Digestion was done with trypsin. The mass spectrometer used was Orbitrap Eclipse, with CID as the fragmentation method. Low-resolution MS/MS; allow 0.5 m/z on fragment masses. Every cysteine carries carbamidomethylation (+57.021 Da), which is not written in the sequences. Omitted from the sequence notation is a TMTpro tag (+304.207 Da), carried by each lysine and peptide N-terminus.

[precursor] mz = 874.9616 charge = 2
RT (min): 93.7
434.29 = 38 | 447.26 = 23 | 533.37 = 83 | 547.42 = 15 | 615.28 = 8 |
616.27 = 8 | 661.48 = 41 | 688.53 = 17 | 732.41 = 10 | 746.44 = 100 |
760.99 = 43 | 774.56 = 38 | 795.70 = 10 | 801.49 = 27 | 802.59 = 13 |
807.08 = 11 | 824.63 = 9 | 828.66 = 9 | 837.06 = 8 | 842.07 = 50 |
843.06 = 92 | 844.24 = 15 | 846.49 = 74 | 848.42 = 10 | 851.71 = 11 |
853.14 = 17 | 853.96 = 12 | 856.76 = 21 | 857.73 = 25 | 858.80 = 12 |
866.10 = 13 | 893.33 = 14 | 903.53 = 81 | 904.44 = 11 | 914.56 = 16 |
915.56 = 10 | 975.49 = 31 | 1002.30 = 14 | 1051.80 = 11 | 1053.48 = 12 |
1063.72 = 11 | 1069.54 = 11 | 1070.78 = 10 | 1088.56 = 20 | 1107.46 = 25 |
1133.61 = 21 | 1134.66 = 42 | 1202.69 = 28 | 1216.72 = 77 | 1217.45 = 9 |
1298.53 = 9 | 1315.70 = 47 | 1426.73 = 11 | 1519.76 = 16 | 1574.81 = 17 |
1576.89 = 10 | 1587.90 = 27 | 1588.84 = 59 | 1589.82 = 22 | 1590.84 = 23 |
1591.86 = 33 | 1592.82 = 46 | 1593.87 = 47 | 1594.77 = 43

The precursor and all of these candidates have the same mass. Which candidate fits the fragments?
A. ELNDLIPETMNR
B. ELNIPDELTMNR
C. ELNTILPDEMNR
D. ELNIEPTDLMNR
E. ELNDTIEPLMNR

Pick D, ELNIEPTDLMNR.

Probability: 99%
Ions assigned: {"b1": 434.29, "y4": 533.37, "b2": 547.42, "b3": 661.48, "y6-NH3": 732.41, "b4": 774.56, "y7": 846.49, "precursor-H2O++": 866.10, "b5": 903.53, "b5 isotope": 904.44, "y8": 975.49, "y9": 1088.56, "y10": 1202.69, "b8": 1216.72, "y11": 1315.70, "b11": 1574.81}